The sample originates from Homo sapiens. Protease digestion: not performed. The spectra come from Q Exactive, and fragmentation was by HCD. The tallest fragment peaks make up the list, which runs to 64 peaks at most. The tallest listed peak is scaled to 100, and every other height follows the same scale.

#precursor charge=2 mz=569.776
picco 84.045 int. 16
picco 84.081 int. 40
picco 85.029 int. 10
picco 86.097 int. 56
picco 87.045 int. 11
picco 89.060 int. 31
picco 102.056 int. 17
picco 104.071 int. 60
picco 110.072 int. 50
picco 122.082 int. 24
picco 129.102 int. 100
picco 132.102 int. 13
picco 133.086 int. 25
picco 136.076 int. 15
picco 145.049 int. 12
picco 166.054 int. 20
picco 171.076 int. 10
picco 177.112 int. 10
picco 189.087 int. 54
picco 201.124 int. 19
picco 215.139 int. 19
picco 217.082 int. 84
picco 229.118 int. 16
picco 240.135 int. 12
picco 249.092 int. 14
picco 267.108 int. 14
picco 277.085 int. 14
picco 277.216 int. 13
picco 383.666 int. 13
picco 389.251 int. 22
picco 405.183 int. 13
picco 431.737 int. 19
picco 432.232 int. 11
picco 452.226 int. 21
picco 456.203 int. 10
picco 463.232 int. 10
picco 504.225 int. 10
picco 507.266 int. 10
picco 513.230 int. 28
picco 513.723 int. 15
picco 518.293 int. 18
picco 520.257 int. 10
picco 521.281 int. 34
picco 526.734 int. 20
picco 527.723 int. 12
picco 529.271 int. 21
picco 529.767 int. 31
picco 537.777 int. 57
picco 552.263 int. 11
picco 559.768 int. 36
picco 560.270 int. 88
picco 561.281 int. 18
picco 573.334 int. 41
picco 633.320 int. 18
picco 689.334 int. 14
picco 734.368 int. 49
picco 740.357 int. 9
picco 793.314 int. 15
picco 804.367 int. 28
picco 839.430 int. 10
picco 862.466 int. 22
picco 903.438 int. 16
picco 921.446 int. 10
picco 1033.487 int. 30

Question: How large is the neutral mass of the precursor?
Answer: Using (m/z − 1.00728) × 2, the mass is 1137.537 Da.

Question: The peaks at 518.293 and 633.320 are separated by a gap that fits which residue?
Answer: Observed 115.027, residue mass 115.027, matched to aspartate (D).

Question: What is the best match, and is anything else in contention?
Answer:
1. M(+15.99)EKTDETRL (99%)

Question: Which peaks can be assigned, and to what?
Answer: 84.045 -> Imm-E-H2O, 84.081 -> Imm-K-NH3, 86.097 -> Imm-L/I, 102.056 -> Imm-E, 132.102 -> y1, 249.092 -> a2, 277.085 -> b2, 389.251 -> y3, 405.183 -> b3, 431.737 -> y7++, 504.225 -> b8++, 518.293 -> y4, 537.777 -> precursor-CH4SO++, 633.320 -> y5, 734.368 -> y6, 862.466 -> y7

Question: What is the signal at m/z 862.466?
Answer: m/z 862.466 represents y7, namely the last 7 residues (KTDETRL), charge 1+.

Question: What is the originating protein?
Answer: HMG box transcription factor BBX (BBX, Q8WY36), residues 342 to 350.